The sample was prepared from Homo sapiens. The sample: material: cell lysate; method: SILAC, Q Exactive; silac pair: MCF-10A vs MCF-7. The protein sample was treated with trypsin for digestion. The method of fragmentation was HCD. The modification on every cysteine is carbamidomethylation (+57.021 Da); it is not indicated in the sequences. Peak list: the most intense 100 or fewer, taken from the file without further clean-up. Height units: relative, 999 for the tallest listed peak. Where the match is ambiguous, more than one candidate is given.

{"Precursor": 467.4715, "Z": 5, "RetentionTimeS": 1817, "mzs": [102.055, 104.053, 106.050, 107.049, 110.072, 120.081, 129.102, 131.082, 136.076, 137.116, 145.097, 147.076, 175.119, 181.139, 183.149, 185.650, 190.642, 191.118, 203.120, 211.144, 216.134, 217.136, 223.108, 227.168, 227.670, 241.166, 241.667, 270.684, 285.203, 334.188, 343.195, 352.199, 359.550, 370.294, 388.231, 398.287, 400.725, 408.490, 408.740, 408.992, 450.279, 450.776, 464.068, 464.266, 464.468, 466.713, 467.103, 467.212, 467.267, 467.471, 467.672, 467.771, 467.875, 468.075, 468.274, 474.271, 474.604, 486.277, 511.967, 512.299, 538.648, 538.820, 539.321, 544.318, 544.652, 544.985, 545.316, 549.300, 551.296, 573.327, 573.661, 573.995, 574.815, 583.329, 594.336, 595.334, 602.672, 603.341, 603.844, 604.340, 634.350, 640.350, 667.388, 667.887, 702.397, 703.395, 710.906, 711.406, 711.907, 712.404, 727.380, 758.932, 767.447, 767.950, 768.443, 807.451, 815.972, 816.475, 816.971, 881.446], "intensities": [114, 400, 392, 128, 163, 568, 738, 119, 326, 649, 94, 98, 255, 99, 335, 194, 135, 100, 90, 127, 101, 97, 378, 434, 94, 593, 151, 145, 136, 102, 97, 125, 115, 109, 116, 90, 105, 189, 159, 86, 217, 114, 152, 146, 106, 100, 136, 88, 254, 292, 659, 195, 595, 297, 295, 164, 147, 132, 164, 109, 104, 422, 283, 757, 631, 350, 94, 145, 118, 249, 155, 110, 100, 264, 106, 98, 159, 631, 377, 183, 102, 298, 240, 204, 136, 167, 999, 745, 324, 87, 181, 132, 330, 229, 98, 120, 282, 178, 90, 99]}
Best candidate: RKIMSSPLSKELRQKYNVR
Estimated confidence: near certain, 99%
Chemical formula: C101H177N33O28S
Theoretical neutral mass: 2332.3162 Da
Precursor error: +2.1 ppm
Share of listed intensity explained: 62%
Bonds covered: 13 of 18
Ions assigned: 710.906 y11++; 544.318 y13+++; 711.406 y11++ iso1; 467.672 p^5 iso1; 544.652 y13+++ iso1; 603.341 y9++; 467.875 p^5 iso2; 538.820 y8++; 104.053 imm(M); 603.844 y9++ iso1; 544.985 y13+++ iso2; 183.149 int PL-CO; 767.447 y12++; 136.076 imm(Y); 711.907 y11++ iso2; 468.075 p^5 iso3; 467.471 p^5; 539.321 y8++ iso1; 815.972 y13++; 175.119 y1+; 573.327 y14+++; 667.388 y10++; 767.950 y12++ iso1; 667.887 y10++ iso1; 604.340 y9++ iso2; 816.475 y13++ iso1; 703.395 b6+; 474.271 y11+++; 511.967 y12+++; 573.661 y14+++ iso1; 464.068 p-NH3^5; 474.604 y11+++ iso1; 464.266 p-NH3^5 iso1; 702.397 y11-NH3++; 285.203 b2+; 190.642 b3-H2O++; 758.932 y12-NH3++; 211.144 int PL; 352.199 b6++; 807.451 y6+; 551.296 y4+; 388.231 y3+; 359.550 y8+++; 102.055 imm(E); 573.995 y14+++ iso2; 370.294 a3+; 512.299 y12+++ iso1; 464.468 p-NH3^5 iso2; 594.336 y9-H2O++; 400.725 b7++; 334.188 b9+++; 216.134 int SK; 343.195 b6-H2O++; 545.316 y13+++ iso3; 398.287 b3+; 816.971 y13++ iso2; 712.404 y11++ iso3